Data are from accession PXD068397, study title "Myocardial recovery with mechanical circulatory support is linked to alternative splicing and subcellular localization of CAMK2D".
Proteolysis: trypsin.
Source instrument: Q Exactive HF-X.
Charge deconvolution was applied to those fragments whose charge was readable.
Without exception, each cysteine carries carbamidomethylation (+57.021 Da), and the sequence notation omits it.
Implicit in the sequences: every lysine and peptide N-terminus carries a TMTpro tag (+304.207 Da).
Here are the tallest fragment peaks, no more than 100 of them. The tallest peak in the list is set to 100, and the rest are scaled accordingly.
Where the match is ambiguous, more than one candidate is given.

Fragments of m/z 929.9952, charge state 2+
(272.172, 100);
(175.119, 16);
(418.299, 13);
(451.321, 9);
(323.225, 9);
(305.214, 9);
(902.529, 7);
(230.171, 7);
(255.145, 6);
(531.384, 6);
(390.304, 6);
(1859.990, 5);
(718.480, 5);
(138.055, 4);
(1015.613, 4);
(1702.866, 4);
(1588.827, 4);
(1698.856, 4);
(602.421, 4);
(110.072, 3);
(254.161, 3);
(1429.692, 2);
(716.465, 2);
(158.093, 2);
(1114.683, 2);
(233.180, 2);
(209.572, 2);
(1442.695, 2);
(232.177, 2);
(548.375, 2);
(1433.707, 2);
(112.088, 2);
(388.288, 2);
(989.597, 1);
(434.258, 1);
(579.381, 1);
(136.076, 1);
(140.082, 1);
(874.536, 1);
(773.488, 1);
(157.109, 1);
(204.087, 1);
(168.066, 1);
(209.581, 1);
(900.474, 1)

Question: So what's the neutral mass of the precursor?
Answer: Take the m/z, subtract 1.00728, multiply what remains by 2, and you get 1857.976 Da.

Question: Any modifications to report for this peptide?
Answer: None to report.

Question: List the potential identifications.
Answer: ILANGEIVQDDDPR [99%]

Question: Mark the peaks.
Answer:
112.088 → immonium R-NH3
157.109 → y1-H2O
158.093 → y1-NH3
175.119 → y1
254.161 → y2-H2O
255.145 → y2-NH3
272.172 → y2
305.214 → tag ion
390.304 → a1
418.299 → b1
531.384 → b2
602.421 → b3
716.465 → b4
773.488 → b5
874.536 → a6
902.529 → b6
1015.613 → b7
1114.683 → b8

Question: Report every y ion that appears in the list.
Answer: y1 and y2.

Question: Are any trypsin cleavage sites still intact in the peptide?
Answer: No missed sites.

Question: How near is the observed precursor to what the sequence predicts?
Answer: A theoretical m/z of 929.9951 puts the error at +0.1 ppm.

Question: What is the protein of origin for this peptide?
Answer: Protein FAM241B (FAM241B, Q96D05), residues 4 to 17.